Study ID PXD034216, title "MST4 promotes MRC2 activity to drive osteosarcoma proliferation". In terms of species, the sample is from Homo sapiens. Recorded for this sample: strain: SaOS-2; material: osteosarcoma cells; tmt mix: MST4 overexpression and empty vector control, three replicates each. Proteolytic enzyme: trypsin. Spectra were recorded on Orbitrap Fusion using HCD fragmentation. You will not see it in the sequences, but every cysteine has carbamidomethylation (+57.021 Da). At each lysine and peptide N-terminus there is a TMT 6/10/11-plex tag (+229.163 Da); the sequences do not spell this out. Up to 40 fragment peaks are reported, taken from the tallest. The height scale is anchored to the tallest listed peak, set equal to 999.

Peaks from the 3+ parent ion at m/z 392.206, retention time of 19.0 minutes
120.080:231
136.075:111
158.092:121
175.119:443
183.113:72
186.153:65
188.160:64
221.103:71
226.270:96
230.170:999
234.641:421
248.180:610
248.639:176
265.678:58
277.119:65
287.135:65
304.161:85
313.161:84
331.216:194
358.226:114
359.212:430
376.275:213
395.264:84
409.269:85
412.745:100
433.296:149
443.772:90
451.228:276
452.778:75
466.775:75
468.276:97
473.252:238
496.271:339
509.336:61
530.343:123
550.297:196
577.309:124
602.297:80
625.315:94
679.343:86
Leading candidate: EHEVFQ[Deamidated]R - 0.99
PTMs: deamidation on Q6; Molecular formula: C49[13C]4H80N13[15N]O16; Matched intensity: 56%; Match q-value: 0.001; Protein match: DnaJ homolog subfamily A member 2 (DNAJA2, O60884); Protein's organism: Homo sapiens; Measured neutral mass: 1173.596 Da; Order taken from the database: none
Ion assignments: [(175.119, "y1+"), (304.161, "y2+"), (451.228, "y3+"), (550.297, "y4+"), (679.343, "y5+"), (359.212, "b1+"), (496.271, "b2+"), (248.639, "b2++"), (625.315, "b3+"), (313.161, "b3++"), (158.092, "y1-NH3+"), (287.135, "y2-NH3+"), (331.216, "a1+"), (468.276, "a2+"), (277.119, "int FQ[Deamidated]"), (120.080, "imm. F"), (230.170, "tag ion")]